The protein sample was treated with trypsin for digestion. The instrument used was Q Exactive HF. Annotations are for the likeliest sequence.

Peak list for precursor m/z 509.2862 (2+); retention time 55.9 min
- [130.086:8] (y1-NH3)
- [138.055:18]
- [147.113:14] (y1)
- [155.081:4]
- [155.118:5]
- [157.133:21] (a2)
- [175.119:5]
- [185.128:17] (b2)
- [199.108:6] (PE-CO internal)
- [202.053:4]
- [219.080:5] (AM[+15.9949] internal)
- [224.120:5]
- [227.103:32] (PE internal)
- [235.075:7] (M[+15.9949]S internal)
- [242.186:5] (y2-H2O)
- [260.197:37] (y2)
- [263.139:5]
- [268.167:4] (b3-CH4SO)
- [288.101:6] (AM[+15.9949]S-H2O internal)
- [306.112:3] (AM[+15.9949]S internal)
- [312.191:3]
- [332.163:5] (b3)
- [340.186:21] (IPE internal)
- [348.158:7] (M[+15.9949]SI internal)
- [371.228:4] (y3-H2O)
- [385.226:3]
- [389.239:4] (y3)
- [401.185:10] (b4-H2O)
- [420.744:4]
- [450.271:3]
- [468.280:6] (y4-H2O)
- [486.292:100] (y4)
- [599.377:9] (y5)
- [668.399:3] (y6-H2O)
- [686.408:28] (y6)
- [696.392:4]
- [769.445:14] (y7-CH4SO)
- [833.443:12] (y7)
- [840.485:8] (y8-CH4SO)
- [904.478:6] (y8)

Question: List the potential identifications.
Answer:
  LAM[+15.9949]SIPEIK (very strong)

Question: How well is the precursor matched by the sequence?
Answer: The deviation from the calculated m/z of 509.2861 is +0.2 ppm.

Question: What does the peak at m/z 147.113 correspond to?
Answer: m/z: 147.113 | Ion: y1 | Description: the last residue (K), charge 1+

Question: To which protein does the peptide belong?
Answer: glycerophosphodiester phosphodiesterase (KK1_014947, A0A151SXR3), residues 425 to 433.